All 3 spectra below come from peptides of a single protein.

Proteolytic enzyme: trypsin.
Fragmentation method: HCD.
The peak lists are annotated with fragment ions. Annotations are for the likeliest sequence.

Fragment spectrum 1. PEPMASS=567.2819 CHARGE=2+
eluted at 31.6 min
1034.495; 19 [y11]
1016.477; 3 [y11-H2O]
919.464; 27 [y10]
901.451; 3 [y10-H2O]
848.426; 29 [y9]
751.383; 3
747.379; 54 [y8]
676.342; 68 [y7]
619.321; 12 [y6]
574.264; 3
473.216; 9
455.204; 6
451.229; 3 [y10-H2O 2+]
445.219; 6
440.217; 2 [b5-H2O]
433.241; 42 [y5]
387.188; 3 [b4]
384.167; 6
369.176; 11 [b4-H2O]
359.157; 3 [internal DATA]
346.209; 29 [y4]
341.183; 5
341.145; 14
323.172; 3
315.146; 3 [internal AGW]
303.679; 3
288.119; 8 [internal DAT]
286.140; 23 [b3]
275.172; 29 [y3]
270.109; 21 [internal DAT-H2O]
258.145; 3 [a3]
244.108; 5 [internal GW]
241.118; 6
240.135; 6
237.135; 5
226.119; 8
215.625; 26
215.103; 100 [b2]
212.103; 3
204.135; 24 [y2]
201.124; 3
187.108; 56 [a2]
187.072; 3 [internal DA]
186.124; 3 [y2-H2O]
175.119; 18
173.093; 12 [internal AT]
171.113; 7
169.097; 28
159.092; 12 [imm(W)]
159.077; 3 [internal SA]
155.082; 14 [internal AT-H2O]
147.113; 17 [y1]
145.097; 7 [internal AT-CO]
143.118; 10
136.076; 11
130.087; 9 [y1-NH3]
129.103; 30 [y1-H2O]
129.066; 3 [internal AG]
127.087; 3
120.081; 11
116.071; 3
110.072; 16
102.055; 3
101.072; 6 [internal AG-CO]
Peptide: VDATAGWSAAGK [confident]

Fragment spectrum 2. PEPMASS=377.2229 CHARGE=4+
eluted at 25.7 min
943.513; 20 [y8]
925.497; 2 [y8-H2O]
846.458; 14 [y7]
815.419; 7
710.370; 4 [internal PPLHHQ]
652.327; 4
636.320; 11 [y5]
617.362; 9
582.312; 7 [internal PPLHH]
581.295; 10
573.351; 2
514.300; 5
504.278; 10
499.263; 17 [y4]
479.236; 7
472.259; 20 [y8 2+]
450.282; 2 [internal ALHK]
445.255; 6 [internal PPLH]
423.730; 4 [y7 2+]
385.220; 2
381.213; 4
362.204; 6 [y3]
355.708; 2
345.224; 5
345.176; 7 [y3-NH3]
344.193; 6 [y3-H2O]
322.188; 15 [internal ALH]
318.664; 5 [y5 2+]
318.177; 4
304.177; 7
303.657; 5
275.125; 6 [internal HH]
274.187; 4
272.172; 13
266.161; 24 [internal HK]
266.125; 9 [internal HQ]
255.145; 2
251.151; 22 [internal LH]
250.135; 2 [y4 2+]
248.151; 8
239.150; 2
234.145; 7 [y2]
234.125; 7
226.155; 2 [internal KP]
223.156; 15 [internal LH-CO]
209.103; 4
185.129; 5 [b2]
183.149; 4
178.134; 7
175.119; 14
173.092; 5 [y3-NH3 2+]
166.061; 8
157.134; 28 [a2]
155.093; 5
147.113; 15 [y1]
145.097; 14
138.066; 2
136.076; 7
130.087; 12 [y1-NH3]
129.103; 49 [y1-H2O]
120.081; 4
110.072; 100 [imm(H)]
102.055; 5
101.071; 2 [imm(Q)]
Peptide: LALHKPPLHHQSK [confident]

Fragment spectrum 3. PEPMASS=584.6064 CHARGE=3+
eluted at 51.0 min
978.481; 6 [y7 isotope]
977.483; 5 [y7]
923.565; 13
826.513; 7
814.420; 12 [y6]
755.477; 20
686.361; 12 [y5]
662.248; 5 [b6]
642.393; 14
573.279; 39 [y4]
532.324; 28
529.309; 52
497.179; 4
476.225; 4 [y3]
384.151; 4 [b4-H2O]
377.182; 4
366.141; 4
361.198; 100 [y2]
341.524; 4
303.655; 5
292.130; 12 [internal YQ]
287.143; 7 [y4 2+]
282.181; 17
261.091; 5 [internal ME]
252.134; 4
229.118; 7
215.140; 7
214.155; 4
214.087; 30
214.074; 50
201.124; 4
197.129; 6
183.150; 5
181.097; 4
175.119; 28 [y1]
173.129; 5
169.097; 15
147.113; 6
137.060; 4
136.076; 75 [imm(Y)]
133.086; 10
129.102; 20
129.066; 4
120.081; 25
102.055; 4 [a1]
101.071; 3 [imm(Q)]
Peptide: ENGTMEIYQLPDWR [confident]

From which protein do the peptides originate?
Cleavage and polyadenylation specificity factor subunit 1 (CPSF1, Q10570, Homo sapiens).

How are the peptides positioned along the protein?
VDATAGWSAAGK (424-435), LALHKPPLHHQSK (682-694), ENGTMEIYQLPDWR (790-803).

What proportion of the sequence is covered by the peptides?
The peptides cover 39 of the 1443 residues, i.e. 3%.